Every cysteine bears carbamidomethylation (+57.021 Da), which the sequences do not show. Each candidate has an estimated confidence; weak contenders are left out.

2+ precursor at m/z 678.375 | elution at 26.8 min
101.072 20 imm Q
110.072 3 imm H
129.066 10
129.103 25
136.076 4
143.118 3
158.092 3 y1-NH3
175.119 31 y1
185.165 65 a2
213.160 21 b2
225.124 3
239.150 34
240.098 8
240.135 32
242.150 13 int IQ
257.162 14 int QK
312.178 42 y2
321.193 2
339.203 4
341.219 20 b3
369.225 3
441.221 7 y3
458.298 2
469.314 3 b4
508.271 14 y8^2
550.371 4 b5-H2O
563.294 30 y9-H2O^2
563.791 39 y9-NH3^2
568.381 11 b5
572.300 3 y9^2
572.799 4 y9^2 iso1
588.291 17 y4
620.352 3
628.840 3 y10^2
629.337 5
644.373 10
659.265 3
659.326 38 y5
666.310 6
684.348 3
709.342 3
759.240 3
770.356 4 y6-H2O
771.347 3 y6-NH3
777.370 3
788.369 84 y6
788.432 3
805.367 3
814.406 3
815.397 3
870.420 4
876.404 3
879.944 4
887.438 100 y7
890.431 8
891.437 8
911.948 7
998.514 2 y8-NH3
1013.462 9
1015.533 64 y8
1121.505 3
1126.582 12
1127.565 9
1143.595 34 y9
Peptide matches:
1. VIQKVEAFEHR (99%)
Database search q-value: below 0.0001
Neutral mass: 1354.735 Da

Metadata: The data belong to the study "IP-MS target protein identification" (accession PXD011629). Recorded for this sample: material: SDS-PAGE gel band of immunoprecipitate; treatment: immunoprecipitation with monoclonal antibody; extract: antibody pull-down, in-gel digest. The digest was prepared with trypsin. Fragmentation used: HCD.